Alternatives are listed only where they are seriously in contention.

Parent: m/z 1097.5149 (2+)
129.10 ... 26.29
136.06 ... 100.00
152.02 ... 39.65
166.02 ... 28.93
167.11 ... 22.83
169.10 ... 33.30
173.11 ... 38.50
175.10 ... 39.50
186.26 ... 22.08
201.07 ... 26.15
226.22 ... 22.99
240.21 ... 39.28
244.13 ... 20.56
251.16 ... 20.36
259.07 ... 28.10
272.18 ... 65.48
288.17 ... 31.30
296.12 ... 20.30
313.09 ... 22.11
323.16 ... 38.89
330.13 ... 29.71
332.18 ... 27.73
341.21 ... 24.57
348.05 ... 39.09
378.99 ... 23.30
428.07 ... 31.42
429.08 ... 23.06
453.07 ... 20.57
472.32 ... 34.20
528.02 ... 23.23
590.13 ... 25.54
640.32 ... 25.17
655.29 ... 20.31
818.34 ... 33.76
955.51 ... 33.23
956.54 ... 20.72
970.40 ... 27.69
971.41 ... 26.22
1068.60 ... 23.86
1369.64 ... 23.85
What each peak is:
| m/z | ion |
|---|---|
| 136.06 | Imm-Y |
| 272.18 | y2 |
| 175.10 | y1 |
| 173.11 | a2 |
| 818.34 | y7-H3PO4 |
| 955.51 | y8-H3PO4 |
| 288.17 | b3 |
| 201.07 | b2 |
| 341.21 | y3-H3PO4 |
| 1068.60 | y9-H3PO4 |
| 1369.64 | y12-H3PO4 |
| 956.54 | y8-H3PO4 M+1 |
| 655.29 | y6-H3PO4 |
Best candidate: SLSPAATVTAELHYEQGS(ph)PR
ID confidence: 0.99
Chemical formula: C91H145N26O35P
Monoisotopic mass: 2193.0103 Da
Error: +2.2 ppm
Bond coverage: 4 of 19
From protein: Phospholipid transfer protein C2CD2L (C2cd2l, Q80X80)
Location: 394-413
Precursor neutral mass: 2193.015 Da
Order not shown by the fragments: S1-L2, P4-S18

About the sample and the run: The specimen is from Mus musculus. The experiment used Orbitrap Fusion Lumos as its mass spectrometer. Fragments were measured at unit resolution, so match them within 0.5 m/z.